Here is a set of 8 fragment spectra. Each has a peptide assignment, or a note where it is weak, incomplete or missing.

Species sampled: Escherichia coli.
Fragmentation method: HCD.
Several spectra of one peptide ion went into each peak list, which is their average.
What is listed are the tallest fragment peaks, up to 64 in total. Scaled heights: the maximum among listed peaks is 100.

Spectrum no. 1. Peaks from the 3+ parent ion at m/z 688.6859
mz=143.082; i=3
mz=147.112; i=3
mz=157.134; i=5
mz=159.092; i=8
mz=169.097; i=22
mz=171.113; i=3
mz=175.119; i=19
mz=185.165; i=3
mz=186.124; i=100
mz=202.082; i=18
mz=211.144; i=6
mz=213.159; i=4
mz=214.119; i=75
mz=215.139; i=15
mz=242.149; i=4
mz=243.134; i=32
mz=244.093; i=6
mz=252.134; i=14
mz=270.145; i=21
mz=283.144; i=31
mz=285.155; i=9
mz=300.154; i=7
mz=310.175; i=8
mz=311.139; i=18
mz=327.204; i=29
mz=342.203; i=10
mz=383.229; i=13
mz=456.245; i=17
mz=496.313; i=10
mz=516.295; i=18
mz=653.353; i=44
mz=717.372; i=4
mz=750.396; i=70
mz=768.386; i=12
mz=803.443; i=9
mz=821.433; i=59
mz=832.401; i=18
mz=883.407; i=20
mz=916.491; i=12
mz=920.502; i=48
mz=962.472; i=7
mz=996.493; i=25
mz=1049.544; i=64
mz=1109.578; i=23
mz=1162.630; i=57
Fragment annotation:
175.119: y1 +R
516.295: y4 +PML
653.353: y5 +H
768.386: y6 +D
883.407: y7 +D
996.493: y8 +I
1109.578: y9 +L
252.134: int(PAT-H2O)
270.145: int(PAT)
342.203: int(LID)
383.229: int(PATI)
496.313: int(PATIL)
Best hit: SN[Deamidated]QEPATILLIDDHPMLR
Chance of being right: 90%
PTMs: deamidation on N2
Calculated mass: 2063.0357 Da
Residues whose order the peaks leave open: S1-L9, P15-L17

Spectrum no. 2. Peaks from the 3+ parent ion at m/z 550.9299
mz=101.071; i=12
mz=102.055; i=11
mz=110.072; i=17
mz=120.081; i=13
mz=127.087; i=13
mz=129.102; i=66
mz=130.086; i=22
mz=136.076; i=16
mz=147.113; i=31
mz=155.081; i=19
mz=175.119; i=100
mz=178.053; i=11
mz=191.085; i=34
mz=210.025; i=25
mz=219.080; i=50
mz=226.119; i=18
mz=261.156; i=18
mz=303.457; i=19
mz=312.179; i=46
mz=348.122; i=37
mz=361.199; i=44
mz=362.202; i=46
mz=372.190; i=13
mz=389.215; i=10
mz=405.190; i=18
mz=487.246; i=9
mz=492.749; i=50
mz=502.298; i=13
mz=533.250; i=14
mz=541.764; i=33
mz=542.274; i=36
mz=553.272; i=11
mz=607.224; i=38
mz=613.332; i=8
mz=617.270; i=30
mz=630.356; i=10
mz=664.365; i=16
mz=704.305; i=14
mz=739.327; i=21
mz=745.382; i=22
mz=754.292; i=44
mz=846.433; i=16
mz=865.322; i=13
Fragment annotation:
147.113: y1 +K
261.156: y2 +N
389.215: y3 +Q
502.298: y4 +L
630.356: y5 +Q
745.382: y6 +D
846.433: y7 +T
405.190: b3 +RM[Oxidation]T
617.270: b5 +PD
704.305: b6 +S
129.102: y1-H2O
130.086: y1-NH3
372.190: y3-NH3
613.332: y5-NH3
739.327: y13-NH3 2+
553.272: b5-CH4SO
101.071: imm. Q
Best hit: RM[Oxidation]TPDSTTDQLQNK
Chance of being right: 99%
PTMs: oxidation on M2
Calculated mass: 1649.7679 Da
Residues whose order the peaks leave open: R1-T3, P4-D5

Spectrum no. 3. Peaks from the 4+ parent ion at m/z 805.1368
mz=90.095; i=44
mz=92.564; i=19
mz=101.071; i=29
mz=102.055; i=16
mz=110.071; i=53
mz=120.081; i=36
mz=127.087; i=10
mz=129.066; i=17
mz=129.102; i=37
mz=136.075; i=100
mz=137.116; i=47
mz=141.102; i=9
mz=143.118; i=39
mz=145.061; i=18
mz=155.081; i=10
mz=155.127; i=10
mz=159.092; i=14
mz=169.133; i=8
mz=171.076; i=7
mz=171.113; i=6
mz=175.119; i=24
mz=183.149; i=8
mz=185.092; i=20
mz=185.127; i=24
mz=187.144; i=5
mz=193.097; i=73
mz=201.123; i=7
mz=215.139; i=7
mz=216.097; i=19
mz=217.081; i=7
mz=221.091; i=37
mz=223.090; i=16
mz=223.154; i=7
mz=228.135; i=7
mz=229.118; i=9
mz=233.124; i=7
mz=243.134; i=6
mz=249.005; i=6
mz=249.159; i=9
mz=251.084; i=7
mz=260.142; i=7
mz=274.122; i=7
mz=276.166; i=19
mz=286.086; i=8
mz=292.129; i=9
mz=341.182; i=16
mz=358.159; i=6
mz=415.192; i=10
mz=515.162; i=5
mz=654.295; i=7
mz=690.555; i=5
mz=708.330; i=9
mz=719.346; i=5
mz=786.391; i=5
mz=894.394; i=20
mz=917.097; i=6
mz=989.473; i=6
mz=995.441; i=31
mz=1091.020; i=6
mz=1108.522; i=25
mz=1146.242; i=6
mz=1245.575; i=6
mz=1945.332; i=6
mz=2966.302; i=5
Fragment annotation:
175.119: y1 +R
276.166: y2 +T
708.330: y6
894.394: y8 +GE
995.441: y9 +T
1108.522: y10 +L
1245.575: y11 +H
145.061: b2 +SG
216.097: b3 +A
415.192: b5 +QA
274.122: int(AVC)
341.182: int(PDK)
101.071: imm. Q
102.055: imm. E
110.071: imm. H
120.081: imm. F
Best hit: SGAQAVCFAPDKQQVDVIN[Deamidated]HLTGEAMTETR
Chance of being right: 85%
PTMs: deamidation on N19
Calculated mass: 3216.5180 Da
Residues whose order the peaks leave open: S1-G2, Q4-A5, V6-N19, G23-E24, A25-E28

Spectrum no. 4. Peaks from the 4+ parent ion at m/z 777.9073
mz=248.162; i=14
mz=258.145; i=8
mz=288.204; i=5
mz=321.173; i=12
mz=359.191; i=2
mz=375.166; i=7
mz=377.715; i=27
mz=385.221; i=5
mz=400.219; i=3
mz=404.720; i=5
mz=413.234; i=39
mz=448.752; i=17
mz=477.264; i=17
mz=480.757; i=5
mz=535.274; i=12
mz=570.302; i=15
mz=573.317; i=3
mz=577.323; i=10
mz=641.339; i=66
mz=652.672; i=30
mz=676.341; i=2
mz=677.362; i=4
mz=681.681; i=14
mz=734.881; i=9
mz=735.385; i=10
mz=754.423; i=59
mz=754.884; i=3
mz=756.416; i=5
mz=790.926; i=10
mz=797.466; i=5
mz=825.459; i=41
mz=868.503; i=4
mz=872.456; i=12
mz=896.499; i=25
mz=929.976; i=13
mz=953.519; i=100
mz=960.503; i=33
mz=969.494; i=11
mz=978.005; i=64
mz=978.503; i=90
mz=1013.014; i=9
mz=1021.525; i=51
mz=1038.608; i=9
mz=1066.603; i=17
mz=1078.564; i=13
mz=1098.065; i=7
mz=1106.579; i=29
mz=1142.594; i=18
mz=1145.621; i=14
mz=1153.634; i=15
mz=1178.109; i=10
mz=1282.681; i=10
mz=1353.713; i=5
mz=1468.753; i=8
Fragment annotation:
248.162: y2 +TK
535.274: y5 +SAE
735.385: y7 +SI
960.503: y9 +PQ
480.757: y9 2+
1145.621: y11 +GK
573.317: y11 2+
1282.681: y12 +H
1353.713: y13 +A
677.362: y13 2+
1468.753: y14 +N[Deamidated]
734.881: y14 2+
929.976: y17 2+ +NYI
978.503: y18 2+ +P
652.672: y18 3+
681.681: y19 3+ +S
1078.564: y20 2+ +I
1142.594: y22 2+ +AG
1178.109: y23 2+ +A
385.221: b3 +RLD
570.302: b5 +NA
641.339: b6 +A
321.173: b6 2+
754.423: b7 +L
377.715: b7 2+
825.459: b8 +A
413.234: b8 2+
896.499: b9 +A
448.752: b9 2+
953.519: b10 +G
477.264: b10 2+
1066.603: b11 +I
1153.634: b12 +S
577.323: b12 2+
359.191: y3-H2O
969.494: y18-H2O 2+
1013.014: y19-H2O 2+
1098.065: y21-H2O 2+
404.720: b8-NH3 2+
797.466: a8
868.503: a9
1038.608: a11
258.145: int(GIS)
375.166: int(PNY)
Best hit: RLDNAALAAGISPNYIN[Deamidated]AHGKPQSISAETK
Chance of being right: 55%
Alternatives: RLDNAALAAGISPN[Deamidated]YINAHGKPQSISAETK 45%
The doubt is over which residue is modified.

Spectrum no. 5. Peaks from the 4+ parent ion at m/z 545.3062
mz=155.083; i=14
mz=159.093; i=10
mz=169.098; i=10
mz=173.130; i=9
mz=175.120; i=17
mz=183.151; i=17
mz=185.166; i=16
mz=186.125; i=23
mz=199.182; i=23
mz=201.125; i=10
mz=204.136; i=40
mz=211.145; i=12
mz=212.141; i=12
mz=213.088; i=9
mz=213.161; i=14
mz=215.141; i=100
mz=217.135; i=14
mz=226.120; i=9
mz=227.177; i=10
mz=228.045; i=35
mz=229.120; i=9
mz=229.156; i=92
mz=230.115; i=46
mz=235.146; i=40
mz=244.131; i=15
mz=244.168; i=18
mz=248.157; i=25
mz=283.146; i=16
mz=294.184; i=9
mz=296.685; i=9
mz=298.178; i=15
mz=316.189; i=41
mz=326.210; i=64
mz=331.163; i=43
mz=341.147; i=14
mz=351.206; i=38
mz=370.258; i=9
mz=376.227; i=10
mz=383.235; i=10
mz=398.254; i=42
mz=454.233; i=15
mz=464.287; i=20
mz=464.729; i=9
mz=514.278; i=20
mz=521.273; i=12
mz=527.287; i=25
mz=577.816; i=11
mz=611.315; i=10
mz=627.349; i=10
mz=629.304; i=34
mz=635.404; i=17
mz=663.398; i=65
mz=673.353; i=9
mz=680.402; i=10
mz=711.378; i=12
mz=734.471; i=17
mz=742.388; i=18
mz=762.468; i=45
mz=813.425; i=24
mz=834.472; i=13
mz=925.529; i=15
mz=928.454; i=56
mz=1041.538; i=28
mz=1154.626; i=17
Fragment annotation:
175.120: y1 +R
514.278: y4 +TTH
629.304: y5 +D
742.388: y6 +I
813.425: y7 +A
928.454: y8 +D
464.729: y8 2+
1041.538: y9 +I
521.273: y9 2+
1154.626: y10 +L
577.816: y10 2+
627.349: y11 2+ +V
398.254: b3 +RQL
248.157: b4 2+ +P
296.685: b5 2+ +P
663.398: b6 +A
762.468: b7 +V
925.529: b8 +Y
370.258: a3
635.404: a6
734.471: a7
376.227: int(YVL)
Best hit: RQLPPAVYVLIDAIDTTHR
Chance of being right: 99%
PTMs: none
Calculated mass: 2177.1957 Da
Residues whose order the peaks leave open: R1-L3, T16-H18

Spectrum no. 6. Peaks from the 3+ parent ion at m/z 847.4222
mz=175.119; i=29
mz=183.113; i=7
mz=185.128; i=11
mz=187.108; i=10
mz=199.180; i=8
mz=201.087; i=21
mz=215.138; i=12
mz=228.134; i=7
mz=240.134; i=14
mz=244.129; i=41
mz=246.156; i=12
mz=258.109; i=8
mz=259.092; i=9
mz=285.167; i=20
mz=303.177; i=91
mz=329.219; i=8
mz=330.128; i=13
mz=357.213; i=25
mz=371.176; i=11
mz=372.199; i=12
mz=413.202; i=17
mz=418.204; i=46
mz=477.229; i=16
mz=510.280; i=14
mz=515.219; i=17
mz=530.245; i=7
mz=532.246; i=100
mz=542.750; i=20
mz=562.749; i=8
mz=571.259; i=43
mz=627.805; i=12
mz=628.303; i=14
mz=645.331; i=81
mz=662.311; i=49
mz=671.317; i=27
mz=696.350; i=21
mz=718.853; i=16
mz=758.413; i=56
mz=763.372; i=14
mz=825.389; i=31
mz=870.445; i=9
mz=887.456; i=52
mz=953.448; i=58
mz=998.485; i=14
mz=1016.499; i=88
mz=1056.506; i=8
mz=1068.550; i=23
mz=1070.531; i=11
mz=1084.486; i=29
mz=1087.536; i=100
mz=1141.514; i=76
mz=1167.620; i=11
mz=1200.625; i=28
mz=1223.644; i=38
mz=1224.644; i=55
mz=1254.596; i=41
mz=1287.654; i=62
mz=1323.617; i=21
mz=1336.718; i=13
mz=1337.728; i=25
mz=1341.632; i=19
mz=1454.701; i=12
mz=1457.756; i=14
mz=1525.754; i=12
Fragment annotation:
175.119: y1 +R
246.156: y2 +A
303.177: y3 +G
418.204: y4 +N[Deamidated]
532.246: y5 +N
645.331: y6 +L
758.413: y7 +L
887.456: y8 +E
1016.499: y9 +E
1087.536: y10 +A
1200.625: y11 +L
1287.654: y12 +S
1457.756: y14 +GI
285.167: b3 +RGA
510.280: b5 +PQ
515.219: y5-NH3
628.303: y6-NH3
998.485: y9-H2O
1323.617: b13-NH3
662.311: b13-NH3 2+
718.853: b14-NH3 2+
185.128: int(LA)
201.087: int(AE)
228.134: int(LN)
258.109: int(EQ)
259.092: int(EE)
330.128: int(AEE)
Best hit: RGAPQNAEQMGISLAEELLNN[Deamidated]GAR
Chance of being right: 95%
PTMs: deamidation on N21
Calculated mass: 2539.2449 Da
Residues whose order the peaks leave open: R1-A3, P4-Q5, N6-M10, G11-I12

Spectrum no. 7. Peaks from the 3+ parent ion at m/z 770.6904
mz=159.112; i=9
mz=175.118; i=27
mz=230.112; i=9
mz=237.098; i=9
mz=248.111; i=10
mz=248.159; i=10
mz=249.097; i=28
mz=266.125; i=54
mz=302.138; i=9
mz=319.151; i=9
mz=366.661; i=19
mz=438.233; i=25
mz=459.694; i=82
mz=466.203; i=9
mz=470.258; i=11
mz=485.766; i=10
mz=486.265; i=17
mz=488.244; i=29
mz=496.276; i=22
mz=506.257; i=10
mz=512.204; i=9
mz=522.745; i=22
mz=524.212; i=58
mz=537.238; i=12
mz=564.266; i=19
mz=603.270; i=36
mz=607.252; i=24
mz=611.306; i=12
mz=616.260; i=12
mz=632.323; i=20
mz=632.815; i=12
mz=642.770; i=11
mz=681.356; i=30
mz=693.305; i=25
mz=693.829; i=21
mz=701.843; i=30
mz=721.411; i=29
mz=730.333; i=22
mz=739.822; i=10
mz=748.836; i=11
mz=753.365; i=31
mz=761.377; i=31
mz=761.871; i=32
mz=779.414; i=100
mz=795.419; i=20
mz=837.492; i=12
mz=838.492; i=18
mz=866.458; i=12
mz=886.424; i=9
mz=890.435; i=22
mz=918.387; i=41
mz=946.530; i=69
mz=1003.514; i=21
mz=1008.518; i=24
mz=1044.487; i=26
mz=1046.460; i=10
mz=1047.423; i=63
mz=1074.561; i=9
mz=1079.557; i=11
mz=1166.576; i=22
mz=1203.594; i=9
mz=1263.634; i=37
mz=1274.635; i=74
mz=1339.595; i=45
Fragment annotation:
438.233: y3 +YQK
779.414: y6 +PLM
1008.518: y8 +TQ
1079.557: y9 +A
1166.576: y10 +S
1263.634: y11 +P
632.323: y11 2+
488.244: b4
603.270: b5 +N[Deamidated]
302.138: b5 2+
366.661: b6 2+ +E
918.387: b8 +AD
459.694: b8 2+
1047.423: b9 +E
524.212: b9 2+
616.260: b11 2+ +PS
890.435: y7-NH3
607.252: b11-H2O 2+
642.770: b12-H2O 2+
693.305: b13-H2O 2+
230.112: int(TQ)
632.815: y11 2+ iso1
Best hit: RHGHN[Deamidated]EADEPSATQPLMYQK
Chance of being right: 99%
PTMs: deamidation on N5
Calculated mass: 2309.0495 Da
Residues whose order the peaks leave open: R1-H4, A7-D8, T13-Q14, P15-M17, Y18-K20

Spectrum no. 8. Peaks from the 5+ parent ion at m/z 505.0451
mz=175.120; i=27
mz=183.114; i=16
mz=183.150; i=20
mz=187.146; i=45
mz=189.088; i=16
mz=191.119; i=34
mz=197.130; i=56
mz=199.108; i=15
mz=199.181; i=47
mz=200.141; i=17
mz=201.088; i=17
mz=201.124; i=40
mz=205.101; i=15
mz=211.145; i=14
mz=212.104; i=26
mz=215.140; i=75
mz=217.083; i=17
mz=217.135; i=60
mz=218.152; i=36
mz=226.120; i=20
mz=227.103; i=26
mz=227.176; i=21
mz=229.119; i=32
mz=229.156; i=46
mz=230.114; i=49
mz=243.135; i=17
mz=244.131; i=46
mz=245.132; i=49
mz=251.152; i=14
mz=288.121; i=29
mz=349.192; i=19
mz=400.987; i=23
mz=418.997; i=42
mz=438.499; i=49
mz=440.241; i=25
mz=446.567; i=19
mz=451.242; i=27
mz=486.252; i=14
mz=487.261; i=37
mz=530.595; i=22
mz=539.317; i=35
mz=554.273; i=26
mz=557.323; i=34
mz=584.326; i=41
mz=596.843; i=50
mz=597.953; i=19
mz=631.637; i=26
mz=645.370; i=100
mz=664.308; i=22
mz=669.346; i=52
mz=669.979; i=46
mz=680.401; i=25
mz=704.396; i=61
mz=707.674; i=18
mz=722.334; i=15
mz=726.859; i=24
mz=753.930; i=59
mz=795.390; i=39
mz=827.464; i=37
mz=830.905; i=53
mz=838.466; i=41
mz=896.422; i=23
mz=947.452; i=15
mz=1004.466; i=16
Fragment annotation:
218.152: y2 +AK
349.192: y3 +M
486.252: y4 +H
669.346: y10 2+
446.567: y10 3+
726.859: y11 2+ +D
795.390: y12 2+ +H
530.595: y12 3+
830.905: y13 2+ +A
554.273: y13 3+
896.422: y14 2+ +M
597.953: y14 3+
631.637: y15 3+ +T
1004.466: y16 2+ +D
669.979: y16 3+
707.674: y17 3+ +L
288.121: b3 +SAE
200.141: y2-H2O
201.124: y2-NH3
Best hit: SAELLDTMAHDYRQLYQHMAK
Chance of being right: 99%
PTMs: none
Calculated mass: 2520.1890 Da
Residues whose order the peaks leave open: S1-E3, Y12-Q17, A20-K21